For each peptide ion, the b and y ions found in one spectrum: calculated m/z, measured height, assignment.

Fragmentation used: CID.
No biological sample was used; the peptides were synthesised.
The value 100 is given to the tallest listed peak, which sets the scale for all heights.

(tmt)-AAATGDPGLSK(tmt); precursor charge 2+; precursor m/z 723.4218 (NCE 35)
301.207   5 "b1"
372.244   5 "b2"
376.276   7 "y1"
443.282   6 "b3"
463.308   6 "y2"
544.329   6 "b4"
573.322   2 "y10++"
576.392   3 "y3"
601.351   2 "b5"
633.413   3 "y4"
716.378   100 "b6"
730.466   86 "y5"
845.493   2 "y6"
870.452   1 "b8"
902.514   5 "y7"
983.536   3 "b9"
1003.562   5 "y8"
1070.568   2 "b10"
1074.599   4 "y9"
1145.636   5 "y10"

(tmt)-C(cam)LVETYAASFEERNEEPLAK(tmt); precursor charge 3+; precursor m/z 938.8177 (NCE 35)
376.276   22 "y1"
390.201   24 "b1"
447.313   16 "y2"
503.285   22 "b2"
560.397   4 "y3"
593.343   24 "y8++"
602.353   27 "b3"
657.450   100 "y4"
722.386   4 "y10++"
731.396   31 "b4"
786.492   31 "y5"
795.920   12 "y11++"
832.444   16 "b5"
839.436   12 "y12++"
874.954   23 "y13++"
893.438   27 "b13++"
910.473   30 "y14++"
915.535   11 "y6"
950.459   7 "b14++"
992.005   19 "y15++"
995.507   12 "b6"
1014.980   43 "b15++"
1029.578   9 "y7"
1042.529   38 "y16++"
1066.544   22 "b7"
1079.502   84 "b16++"
1107.050   42 "y17++"
1128.028   8 "b17++"
1137.581   18 "b8"
1156.584   39 "y18++"
1184.570   24 "b18++"
1185.679   7 "y8"
1213.126   35 "y19++"
1220.089   12 "b19++"
1224.613   7 "b9"
1314.721   3 "y9"
1443.764   1 "y10"
1500.724   12 "b11"
1629.767   7 "b12"
1819.939   1 "y14"

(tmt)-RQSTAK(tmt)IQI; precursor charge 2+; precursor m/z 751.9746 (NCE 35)
365.755   1 "y4++"
386.271   8 "b1"
387.227   2 "b5++"
514.330   3 "b2"
565.856   28 "b6++"
601.362   2 "b3"
622.398   40 "b7++"
686.427   100 "b8++"
702.410   3 "b4"
730.502   33 "y4"
773.447   3 "b5"
801.540   4 "y5"
902.587   4 "y6"
989.619   6 "y7"
1117.678   13 "y8"
1130.705   1 "b6"
1243.789   3 "b7"

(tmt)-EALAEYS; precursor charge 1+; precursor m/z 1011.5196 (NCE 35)
359.213   12 "b1"
430.250   22 "b2"
543.334   37 "b3"
614.371   40 "b4"
743.414   100 "b5"
906.477   71 "b6"

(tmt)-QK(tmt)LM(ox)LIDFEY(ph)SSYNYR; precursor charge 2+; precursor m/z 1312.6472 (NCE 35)
452.225   15 "y3"
581.216   1 "y8++"
615.289   23 "y4"
654.750   2 "y9++"
702.321   25 "y5"
712.264   2 "y10++"
715.487   76 "b2"
732.438   3 "b8++"
768.806   4 "y11++"
789.353   26 "y6"
796.960   6 "b9++"
828.571   88 "b3"
918.475   5 "b10++"
955.408   10 "y14++"
961.991   6 "b11++"
975.606   33 "b4"
1005.507   5 "b12++"
1032.382   91 "y7"
1087.038   7 "b13++"
1088.690   38 "b5"
1134.036   21 "y15++"
1144.060   27 "b14++"
1161.425   17 "y8"
1201.774   100 "b6"
1225.591   20 "b15++"
1316.801   54 "b7"
1423.520   99 "y10"
1463.870   14 "b8"
1536.604   39 "y11"
1592.912   28 "b9"
1649.688   37 "y12"
1796.724   13 "y13"
1835.942   4 "b10"
1909.808   13 "y14"
1922.974   3 "b11"

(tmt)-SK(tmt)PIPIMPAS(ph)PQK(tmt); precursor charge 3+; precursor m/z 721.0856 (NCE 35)
301.197   6 "y3++"
317.202   1 "b1"
337.734   6 "b2++"
376.276   26 "y1"
386.260   3 "b3++"
420.215   22 "y5++"
442.802   56 "b4++"
468.741   69 "y6++"
491.328   7 "b5++"
504.334   6 "y2"
534.262   29 "y7++"
547.871   91 "b6++"
590.804   7 "y8++"
601.387   94 "y3"
613.391   100 "b7++"
639.330   12 "y9++"
661.917   9 "b8++"
674.460   9 "b2"
695.872   5 "y10++"
697.436   17 "b9++"
744.398   3 "y11++"
768.385   4 "y4"
771.513   2 "b3"
780.935   5 "b10++"
829.461   2 "b11++"
839.423   17 "y5"
884.597   27 "b4"
893.491   8 "b12++"
923.027   2 "y12++"
936.475   24 "y6"
981.650   1 "b5"
1067.516   7 "y7"
1094.734   15 "b6"
1180.600   3 "y8"
1225.774   52 "b7"
1277.653   4 "y9"

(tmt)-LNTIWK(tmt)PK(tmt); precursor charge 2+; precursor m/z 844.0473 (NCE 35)
343.254   14 "b1"
376.276   12 "y1"
457.297   14 "b2"
473.328   100 "y2"
508.836   8 "y4++"
558.345   29 "b3"
565.379   2 "y5++"
607.887   29 "b6++"
615.902   6 "y6++"
656.413   7 "b7++"
671.429   46 "b4"
672.924   28 "y7++"
857.508   21 "b5"
1016.666   57 "y4"
1129.750   15 "y5"
1214.766   90 "b6"
1230.797   11 "y6"
1311.819   2 "b7"
1344.840   29 "y7"

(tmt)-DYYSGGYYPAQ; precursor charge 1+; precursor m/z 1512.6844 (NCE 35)
508.260   3 "b2"
671.324   7 "b3"
758.356   7 "b4"
815.377   6 "b5"
872.399   18 "b6"
1035.462   64 "b7"
1168.495   1 "y10"
1198.525   100 "b8"
1295.578   5 "b9"
1366.615   24 "b10"

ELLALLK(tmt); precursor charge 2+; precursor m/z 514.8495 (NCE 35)
243.134   15 "b2"
337.244   2 "y4++"
356.218   11 "b3"
376.276   100 "y1"
393.786   6 "y5++"
427.255   22 "b4"
450.328   3 "y6++"
489.360   81 "y2"
540.339   40 "b5"
602.444   25 "y3"
653.423   58 "b6"
673.481   13 "y4"
786.565   3 "y5"
899.649   1 "y6"

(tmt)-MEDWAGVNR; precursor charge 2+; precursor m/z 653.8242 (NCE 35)
361.211   4 "b1"
445.252   4 "y4"
473.723   2 "y8++"
490.253   11 "b2"
516.289   7 "y5"
605.280   96 "b3"
702.368   100 "y6"
791.360   8 "b4"
817.395   12 "y7"
862.397   10 "b5"
919.418   14 "b6"
946.438   10 "y8"
1018.487   12 "b7"
1132.529   11 "b8"